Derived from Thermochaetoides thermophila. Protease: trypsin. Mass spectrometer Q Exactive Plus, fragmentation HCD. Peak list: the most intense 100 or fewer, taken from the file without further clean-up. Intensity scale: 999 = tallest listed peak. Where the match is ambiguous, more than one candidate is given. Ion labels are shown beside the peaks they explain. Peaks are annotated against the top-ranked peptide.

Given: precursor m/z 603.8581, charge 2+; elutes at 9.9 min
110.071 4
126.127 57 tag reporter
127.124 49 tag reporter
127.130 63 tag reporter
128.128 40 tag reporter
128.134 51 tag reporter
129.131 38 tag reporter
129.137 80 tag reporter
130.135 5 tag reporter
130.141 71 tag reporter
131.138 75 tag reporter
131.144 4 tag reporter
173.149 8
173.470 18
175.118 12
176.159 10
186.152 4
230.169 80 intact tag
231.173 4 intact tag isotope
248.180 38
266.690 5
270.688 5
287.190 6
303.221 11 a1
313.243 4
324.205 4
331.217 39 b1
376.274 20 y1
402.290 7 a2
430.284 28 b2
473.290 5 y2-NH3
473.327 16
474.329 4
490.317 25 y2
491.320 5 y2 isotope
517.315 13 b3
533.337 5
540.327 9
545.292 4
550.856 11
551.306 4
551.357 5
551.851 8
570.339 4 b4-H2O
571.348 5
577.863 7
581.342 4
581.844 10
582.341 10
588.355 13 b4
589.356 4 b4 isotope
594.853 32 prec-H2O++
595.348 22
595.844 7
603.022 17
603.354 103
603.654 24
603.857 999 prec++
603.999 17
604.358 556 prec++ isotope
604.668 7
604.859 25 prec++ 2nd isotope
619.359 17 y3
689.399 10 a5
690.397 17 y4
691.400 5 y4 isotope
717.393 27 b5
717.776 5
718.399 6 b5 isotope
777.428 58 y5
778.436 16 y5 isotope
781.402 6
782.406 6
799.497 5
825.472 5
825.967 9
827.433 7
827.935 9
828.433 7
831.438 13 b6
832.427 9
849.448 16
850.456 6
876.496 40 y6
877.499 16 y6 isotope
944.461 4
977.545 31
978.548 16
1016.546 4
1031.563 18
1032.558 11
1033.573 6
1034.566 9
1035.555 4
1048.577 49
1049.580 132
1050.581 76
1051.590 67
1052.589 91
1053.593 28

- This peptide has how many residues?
  7 residues in total.

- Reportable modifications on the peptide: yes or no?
  Yes; a TMT 6/10/11-plex tag on the N-terminus and a TMT 6/10/11-plex tag on K7.

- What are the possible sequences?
  [TMT6plex]-TVSAENK[TMT6plex]
Posterior probability: 0.99